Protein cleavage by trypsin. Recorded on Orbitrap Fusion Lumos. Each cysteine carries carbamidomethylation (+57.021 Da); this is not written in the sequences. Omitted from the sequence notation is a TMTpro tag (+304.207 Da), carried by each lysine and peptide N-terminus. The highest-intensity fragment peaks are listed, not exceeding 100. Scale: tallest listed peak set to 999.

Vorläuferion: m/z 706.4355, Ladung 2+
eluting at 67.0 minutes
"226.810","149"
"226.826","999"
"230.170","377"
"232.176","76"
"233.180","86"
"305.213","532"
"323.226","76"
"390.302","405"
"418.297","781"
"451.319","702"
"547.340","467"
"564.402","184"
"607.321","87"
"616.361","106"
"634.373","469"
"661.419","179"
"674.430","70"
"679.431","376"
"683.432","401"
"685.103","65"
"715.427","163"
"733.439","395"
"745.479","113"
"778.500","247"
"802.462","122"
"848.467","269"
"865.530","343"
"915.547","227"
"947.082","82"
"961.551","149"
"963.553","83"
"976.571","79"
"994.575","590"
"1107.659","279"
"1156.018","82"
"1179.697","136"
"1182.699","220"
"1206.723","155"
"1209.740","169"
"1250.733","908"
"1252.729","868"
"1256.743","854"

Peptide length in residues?
7 residues.

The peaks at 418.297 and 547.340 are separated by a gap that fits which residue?
The match is glutamate (E): gap 129.043, residue mass 129.043.

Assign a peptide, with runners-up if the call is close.
IESVS[+27.9949]LK [90%]

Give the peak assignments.
y1 (451.319), y2 (564.402), y3 (679.431), y4 (778.500), y5 (865.530), y6 (994.575), b1 (418.297), b2 (547.340), b3 (634.373), b4 (733.439), b5 (848.467), b6 (961.551), y3-H2O (661.419), y6-H2O (976.571), b3-H2O (616.361), b4-H2O (715.427), a1 (390.302), intact tag (305.213)